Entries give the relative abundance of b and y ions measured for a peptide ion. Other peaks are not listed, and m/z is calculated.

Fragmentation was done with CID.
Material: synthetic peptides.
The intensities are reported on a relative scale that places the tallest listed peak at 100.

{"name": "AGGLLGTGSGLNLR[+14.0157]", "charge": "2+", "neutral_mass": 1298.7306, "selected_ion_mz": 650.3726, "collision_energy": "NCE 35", "mzs": [189.135,299.171,302.219,412.255,416.262,444.749,469.277,501.291,529.346,557.833,570.325,586.367,614.854,627.346,673.399,714.378,730.421,831.468,884.484,888.490,998.527,1001.574,1111.611,1171.679], "intensities": [2,13,4,25,8,2,10,12,6,8,13,35,8,17,17,8,50,26,6,100,4,32,6,1], "ion": ["y1","b4","y2","b5","y3","y9^2+","b6","y10^2+","y4","y11^2+","b7","y5","y13^2+","b8","y6","b9","y7","y8","b11","y9","b12","y10","b13","y12"]}

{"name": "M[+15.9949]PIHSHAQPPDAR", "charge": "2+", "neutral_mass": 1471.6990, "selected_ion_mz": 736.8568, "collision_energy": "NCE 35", "mzs": [245.095,246.156,358.180,361.183,446.225,458.236,489.741,495.238,555.289,556.769,558.271,582.270,614.813,663.339,683.347,719.329,754.384,790.366,891.443,918.425,978.475,1015.478,1115.534,1227.557,1228.618,1298.595], "intensities": [3,74,10,2,2,3,2,11,100,22,19,8,27,10,26,36,23,11,26,64,36,2,39,71,38,5], "ion": ["b2","y2","b3","y3","y8^2+","y4","y9^2+","b4","y5","b10^2+","y10^2+","b5","y11^2+","y12^2+","y6","b6","y7","b7","y8","b8","y9","b9","y10","b11","y11","b12"]}

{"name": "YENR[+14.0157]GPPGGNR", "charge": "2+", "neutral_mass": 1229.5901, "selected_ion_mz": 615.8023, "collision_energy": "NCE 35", "mzs": [293.113,346.183,403.205,407.156,412.728,469.749,500.258,528.747,534.271,577.273,597.310,634.294,654.332,731.347,828.400,885.421,942.443,1056.486], "intensities": [3,1,2,2,2,100,3,3,1,12,21,6,36,3,1,3,3,9], "ion": ["b2","y3","y4","b3","y8^2+","y9^2+","y5","b10^2+","y10^2+","b4","y6","b5","y7","b6","b7","b8","b9","b10"]}

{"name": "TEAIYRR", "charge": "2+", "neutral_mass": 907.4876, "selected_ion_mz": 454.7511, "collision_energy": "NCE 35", "mzs": [175.119,231.098,302.135,304.187,331.220,339.706,404.227,415.219,494.283,607.367,678.405,734.383], "intensities": [18,17,13,4,4,100,8,6,9,4,6,14], "ion": ["y1","b2","b3","y4^2+","y2","y5^2+","y6^2+","b4","y3","y4","y5","b6"]}

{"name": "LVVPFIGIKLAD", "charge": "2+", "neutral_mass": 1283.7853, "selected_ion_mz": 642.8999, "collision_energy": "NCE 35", "mzs": [213.160,312.228,438.763,446.261,484.321,487.289,536.824,540.863,556.349,559.345,576.381,586.358,616.366,669.433,726.455,729.451,839.539,876.519,967.634,973.572,1072.640,1080.718], "intensities": [20,17,2,12,4,39,51,6,10,5,50,14,18,10,3,10,14,2,3,100,12,5], "ion": ["b2","b3","y8^2+","y4","b9^2+","y9^2+","y10^2+","b10^2+","b5","y5","b11^2+","y11^2+","y6","b6","b7","y7","b8","y8","b9","y9","y10","b10"]}

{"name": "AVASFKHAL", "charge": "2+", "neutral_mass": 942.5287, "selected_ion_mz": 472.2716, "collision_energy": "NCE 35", "mzs": [171.113,203.139,242.150,308.184,329.182,340.198,351.700,371.206,387.219,406.724,436.753,604.345,615.361,702.393,741.404,773.430,812.441], "intensities": [26,9,8,3,6,15,11,17,100,96,17,2,15,31,6,66,32], "ion": ["b2","y2","b3","y5^2+","b4","y3","y6^2+","b7^2+","y7^2+","b8^2+","y8^2+","b6","y5","y6","b7","y7","b8"]}

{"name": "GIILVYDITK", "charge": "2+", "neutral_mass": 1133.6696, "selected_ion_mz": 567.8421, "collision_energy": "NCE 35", "mzs": [171.113,248.160,284.197,361.245,369.705,397.281,426.247,476.271,482.789,496.349,539.331,639.335,659.413,738.403,774.440,851.487,887.524,964.571,988.571], "intensities": [6,13,32,69,9,38,1,26,33,75,8,100,19,72,19,52,22,31,17], "ion": ["b2","y2","b3","y3","y6^2+","b4","y7^2+","y4","y8^2+","b5","y9^2+","y5","b6","y6","b7","y7","b8","y8","b9"]}

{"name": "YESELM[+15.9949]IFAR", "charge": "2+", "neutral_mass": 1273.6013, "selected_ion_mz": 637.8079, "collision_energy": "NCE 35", "mzs": [246.156,293.113,380.145,383.718,393.224,491.755,506.309,509.188,556.276,622.272,653.344,766.428,769.307,882.391,895.471,982.503,1029.460,1100.497,1111.545], "intensities": [14,32,8,2,23,16,17,7,3,8,23,23,7,12,10,100,13,5,2], "ion": ["y2","b2","b3","y6^2+","y3","y8^2+","y4","b4","y9^2+","b5","y5","y6","b6","b7","y7","y8","b8","b9","y9"]}

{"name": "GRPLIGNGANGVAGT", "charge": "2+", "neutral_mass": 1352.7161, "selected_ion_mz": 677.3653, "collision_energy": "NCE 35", "mzs": [214.130,248.124,404.214,418.741,424.267,475.762,504.273,518.257,537.351,553.807,589.294,594.372,617.836,646.315,708.415,760.358,765.437,817.380,836.474,930.464,950.517,1007.538,1106.607,1140.601,1177.644], "intensities": [4,2,2,2,6,2,6,11,26,44,100,7,87,14,7,2,3,17,13,6,10,5,44,20,5], "ion": ["b2","y3","y5","b9^2+","b4","b10^2+","b11^2+","y6","b5","b12^2+","y7","b6","b14^2+","y8","b7","y9","b8","y10","b9","y11","b10","b11","b12","y13","b13"]}

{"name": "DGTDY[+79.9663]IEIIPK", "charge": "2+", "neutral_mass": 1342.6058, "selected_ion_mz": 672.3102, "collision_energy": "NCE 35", "mzs": [244.166,274.103,300.192,356.734,357.250,389.130,470.334,478.249,535.762,586.286,599.376,614.797,632.160,712.460,745.244,874.287,955.490,987.371,1070.517,1100.455,1171.565,1197.508], "intensities": [70,8,2,2,61,7,17,2,9,67,37,26,32,53,14,25,37,74,33,100,1,8], "ion": ["y2","b3","y5^2+","y6^2+","y3","b4","y4","y7^2+","y8^2+","y9^2+","y5","y10^2+","b5","y6","b6","b7","y7","b8","y8","b9","y9","b10"]}

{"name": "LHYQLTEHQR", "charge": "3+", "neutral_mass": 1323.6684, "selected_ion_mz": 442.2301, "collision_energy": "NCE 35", "mzs": [175.119,220.622,251.150,285.143,303.178,335.667,378.706,392.209,414.214,456.238,511.756,537.770,542.272,569.279,575.786,606.299,655.356,670.327,756.404,783.411], "intensities": [3,5,23,1,5,2,3,2,12,3,2,100,3,8,2,7,2,6,1,8], "ion": ["y1","y3^2+","b2","y4^2+","y2","y5^2+","b6^2+","y6^2+","b3","y7^2+","b8^2+","y8^2+","b4","y4","b9^2+","y9^2+","b5","y5","b6","y6"]}